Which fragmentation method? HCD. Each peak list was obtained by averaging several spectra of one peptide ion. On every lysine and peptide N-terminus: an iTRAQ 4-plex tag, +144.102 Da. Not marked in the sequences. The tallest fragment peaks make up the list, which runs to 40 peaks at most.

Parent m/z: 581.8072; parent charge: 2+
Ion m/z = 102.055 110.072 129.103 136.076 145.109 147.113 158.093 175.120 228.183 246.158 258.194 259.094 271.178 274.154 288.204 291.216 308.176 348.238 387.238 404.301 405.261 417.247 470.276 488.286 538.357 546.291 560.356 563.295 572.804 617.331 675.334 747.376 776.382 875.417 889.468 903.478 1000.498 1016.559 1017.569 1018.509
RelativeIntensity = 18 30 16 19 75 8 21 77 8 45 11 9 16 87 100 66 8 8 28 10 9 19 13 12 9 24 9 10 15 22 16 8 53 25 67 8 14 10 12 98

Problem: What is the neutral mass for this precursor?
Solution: 1161.600 Da = 2 × (m/z − 1.00728).

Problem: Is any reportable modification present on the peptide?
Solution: Modifications to report: none.

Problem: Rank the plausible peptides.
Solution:
* EITEEELR [secure]

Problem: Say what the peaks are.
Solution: imm(E) 102.055, whole tag 145.109, y1-NH3 158.093, y1 175.120, a1 246.158, int EE 259.094, y2-NH3 271.178, b1 274.154, y2 288.204, b2 387.238, y3 417.247, b3-H2O 470.276, b3 488.286, y4 546.291, prec-H2O^2+ 572.804, b4 617.331, y5 675.334, y6 776.382, b6 875.417, y7 889.468

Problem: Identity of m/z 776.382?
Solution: That peak, m/z 776.382, is y6: the last 6 residues (TEEELR), charge 1+.

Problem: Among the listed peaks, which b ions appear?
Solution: b1, b2, b3, b4 and b6.

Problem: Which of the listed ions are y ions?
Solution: y1, y2, y3, y4, y5, y6 and y7.